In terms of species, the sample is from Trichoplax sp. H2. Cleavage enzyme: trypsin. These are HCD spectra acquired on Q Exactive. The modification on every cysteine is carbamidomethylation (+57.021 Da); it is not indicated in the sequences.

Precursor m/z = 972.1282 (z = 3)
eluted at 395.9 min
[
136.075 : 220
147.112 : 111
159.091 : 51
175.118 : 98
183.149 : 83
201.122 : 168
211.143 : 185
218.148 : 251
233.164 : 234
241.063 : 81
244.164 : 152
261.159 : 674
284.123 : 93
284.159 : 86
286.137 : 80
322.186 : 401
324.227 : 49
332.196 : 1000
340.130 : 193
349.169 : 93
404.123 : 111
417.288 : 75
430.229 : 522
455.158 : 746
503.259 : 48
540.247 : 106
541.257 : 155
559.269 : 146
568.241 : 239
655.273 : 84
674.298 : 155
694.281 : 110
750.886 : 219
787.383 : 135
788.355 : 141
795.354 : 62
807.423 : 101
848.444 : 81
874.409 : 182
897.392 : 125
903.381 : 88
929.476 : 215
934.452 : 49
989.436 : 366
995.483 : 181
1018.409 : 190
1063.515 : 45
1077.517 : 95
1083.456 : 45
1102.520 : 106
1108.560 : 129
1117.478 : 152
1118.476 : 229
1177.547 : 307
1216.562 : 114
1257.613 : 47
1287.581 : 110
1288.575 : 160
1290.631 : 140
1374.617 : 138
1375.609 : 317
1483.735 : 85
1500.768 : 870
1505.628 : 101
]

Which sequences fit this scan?
YPNKYESIISTLCENLDSLDEPDAK, firm, 99%

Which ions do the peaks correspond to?
136.075: immonium Y
147.112: y1
201.122: y2-17
218.148: y2
284.123: PDA internal
404.123: CEN internal
430.229: y4
503.259: b4
541.257: y5-18
559.269: y5
674.298: y6
787.383: y7
874.409: y8
989.436: y9
995.483: b8
1102.520: y10
1108.560: b9
1216.562: y11
1375.609: b24-18(2+)
1505.628: y13
Apparently also in the isolation window: IFALPLINEFTQENAPK [z=2] - y2 244.164, b2 261.159, b3 332.196, y8 934.452, y10 1177.547, y11 1290.631, y13 1500.768